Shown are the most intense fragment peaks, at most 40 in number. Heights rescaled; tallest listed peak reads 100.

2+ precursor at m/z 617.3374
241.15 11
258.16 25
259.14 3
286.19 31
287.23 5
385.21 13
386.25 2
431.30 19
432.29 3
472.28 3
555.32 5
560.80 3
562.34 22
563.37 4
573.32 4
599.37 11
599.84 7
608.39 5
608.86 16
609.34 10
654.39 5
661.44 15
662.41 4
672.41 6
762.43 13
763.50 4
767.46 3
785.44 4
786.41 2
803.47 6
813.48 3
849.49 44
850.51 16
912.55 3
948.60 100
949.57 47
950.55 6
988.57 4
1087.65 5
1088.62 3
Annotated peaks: y4 431.30, y5 562.34, y6 661.44, y7 762.43, y8 849.49, y9 948.60, b2 286.19, b3 385.21, b4 472.28, b5 573.32, b6 672.41, b7 803.47, b9 988.57, b10 1087.65, b5-H2O 555.32, b6-H2O 654.39, b7-H2O 785.44, a2 258.16, p-H2O++ 608.39, b3 13C 386.25, y4 13C 432.29, y5 13C 563.37, y6 13C 662.41, y7 13C 763.50, b7-H2O 13C 786.41, y8 13C 850.51, y9 13C 949.57, b10 13C 1088.62
Suggested sequence: WVVSTVMGQVK - 0.99
Mods: none
Molecular formula: C56H92N14O15S
Calculated mass: 1232.6587 Da
Error: +1.2 ppm
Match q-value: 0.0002
Protein match: Formate acetyltransferase (Blon_1715, B7GSW1)
Residues: 624-634
Species: Bifidobacterium longum

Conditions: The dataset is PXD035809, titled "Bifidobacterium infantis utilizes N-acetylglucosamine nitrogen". Species listed for the study: Bifidobacterium longum subsp. infantis and Bifidobacterium longum subsp. infantis ATCC 15697 = JCM 1222 = DSM 20088. Sample conditions: strain: ATCC 15697 (UMA 272); material: cells; medium: modified MRS with L-cysteine 0.03% only; time: mid-exponential phase. Enzyme used for proteolysis: trypsin. Tandem mass spectra were obtained on Orbitrap Fusion. Fragment m/z values are accurate only to about 0.5.